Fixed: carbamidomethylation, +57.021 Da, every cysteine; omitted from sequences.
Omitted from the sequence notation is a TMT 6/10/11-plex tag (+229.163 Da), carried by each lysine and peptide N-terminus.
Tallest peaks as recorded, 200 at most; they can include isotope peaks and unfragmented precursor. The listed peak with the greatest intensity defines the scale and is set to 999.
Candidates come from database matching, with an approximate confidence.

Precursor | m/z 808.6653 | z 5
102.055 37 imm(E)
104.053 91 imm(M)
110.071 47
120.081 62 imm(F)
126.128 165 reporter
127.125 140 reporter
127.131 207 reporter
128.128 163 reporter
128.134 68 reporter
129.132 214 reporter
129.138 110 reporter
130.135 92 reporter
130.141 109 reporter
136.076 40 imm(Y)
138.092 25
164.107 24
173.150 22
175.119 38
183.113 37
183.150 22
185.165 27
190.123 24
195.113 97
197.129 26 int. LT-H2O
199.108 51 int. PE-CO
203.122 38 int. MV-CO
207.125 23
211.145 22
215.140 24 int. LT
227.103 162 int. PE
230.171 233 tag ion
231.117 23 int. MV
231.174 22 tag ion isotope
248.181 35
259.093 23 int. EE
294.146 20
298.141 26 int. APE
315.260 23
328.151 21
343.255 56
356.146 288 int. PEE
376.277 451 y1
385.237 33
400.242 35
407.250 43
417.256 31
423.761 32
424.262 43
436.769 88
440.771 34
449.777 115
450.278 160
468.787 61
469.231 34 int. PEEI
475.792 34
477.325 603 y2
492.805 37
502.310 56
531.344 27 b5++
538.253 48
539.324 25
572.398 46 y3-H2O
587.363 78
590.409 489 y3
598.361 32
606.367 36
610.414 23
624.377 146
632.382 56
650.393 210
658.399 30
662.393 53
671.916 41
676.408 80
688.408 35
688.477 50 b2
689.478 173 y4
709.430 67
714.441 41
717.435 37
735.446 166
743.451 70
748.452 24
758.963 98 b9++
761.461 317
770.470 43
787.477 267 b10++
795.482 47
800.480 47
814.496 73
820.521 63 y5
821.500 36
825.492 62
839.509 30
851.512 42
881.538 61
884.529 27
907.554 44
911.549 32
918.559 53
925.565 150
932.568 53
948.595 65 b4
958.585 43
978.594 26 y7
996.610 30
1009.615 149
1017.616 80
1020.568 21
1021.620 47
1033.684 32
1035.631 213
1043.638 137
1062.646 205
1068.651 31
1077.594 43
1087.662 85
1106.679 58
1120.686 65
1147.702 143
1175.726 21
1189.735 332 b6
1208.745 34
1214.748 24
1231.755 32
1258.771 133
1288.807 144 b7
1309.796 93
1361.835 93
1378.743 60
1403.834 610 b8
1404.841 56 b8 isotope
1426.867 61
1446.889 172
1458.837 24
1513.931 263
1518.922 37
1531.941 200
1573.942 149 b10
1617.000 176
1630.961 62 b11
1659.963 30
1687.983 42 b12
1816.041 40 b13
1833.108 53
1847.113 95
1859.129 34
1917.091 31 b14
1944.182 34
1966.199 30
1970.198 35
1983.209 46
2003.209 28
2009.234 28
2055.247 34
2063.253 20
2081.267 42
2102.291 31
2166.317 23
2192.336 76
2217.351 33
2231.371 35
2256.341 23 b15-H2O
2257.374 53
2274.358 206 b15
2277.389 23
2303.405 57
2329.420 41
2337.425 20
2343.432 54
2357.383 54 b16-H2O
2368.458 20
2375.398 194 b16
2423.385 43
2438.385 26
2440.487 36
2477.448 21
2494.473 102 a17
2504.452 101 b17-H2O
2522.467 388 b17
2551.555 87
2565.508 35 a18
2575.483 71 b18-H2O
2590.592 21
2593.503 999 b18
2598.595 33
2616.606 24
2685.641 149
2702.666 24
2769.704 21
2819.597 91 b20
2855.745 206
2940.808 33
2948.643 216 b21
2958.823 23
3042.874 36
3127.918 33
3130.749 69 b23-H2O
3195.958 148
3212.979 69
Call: TKPYIQVDIGGGQTKTFAPEEISAMVLTK, probability 99%
Modified residues: only the fixed ones; Calculated mass: 4038.2887 Da; Source protein: Endoplasmic reticulum chaperone BiP (HSPA5, P11021); Position in protein: 124-152; Protein's organism: Homo sapiens

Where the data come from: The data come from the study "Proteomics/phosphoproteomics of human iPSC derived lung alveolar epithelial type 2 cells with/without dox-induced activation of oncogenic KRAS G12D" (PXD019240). The sample was taken from Homo sapiens. Sample conditions: strain: iPSC line with NKX2-1 GFP and SFTPC tdTomato reporters; material: iPSC-derived alveolar epithelial type 2 cells; genotype: doxycycline-inducible KRAS G12D in AAVS1; extract: whole proteome; tmt mix: doxycycline vs vehicle. The digest was prepared with trypsin. Spectra from Q Exactive HF-X. Multiply charged fragments may be listed at their singly charged m/z, since the data were charge-deconvoluted.